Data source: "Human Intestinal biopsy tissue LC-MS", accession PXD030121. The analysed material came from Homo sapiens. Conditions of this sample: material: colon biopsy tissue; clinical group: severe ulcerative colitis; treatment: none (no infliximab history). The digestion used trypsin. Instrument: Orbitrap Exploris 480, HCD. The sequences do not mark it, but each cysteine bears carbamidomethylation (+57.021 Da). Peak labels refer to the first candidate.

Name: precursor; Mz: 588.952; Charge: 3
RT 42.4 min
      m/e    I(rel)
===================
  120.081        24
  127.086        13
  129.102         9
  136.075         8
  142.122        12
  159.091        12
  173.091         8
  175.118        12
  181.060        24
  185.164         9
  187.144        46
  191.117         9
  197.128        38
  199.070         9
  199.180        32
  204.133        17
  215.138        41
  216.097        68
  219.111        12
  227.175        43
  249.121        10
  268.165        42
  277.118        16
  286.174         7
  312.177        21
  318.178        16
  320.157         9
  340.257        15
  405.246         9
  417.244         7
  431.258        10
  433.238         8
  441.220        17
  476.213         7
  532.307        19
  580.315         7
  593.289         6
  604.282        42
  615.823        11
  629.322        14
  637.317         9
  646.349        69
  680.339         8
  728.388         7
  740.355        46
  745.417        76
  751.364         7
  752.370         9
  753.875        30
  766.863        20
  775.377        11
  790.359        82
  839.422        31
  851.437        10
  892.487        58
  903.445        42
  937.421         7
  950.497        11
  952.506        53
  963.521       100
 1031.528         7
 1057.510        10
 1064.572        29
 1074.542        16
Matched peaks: no assignments
Plausible peptides: no peptide assigned
Precursor neutral mass: 1763.834 Da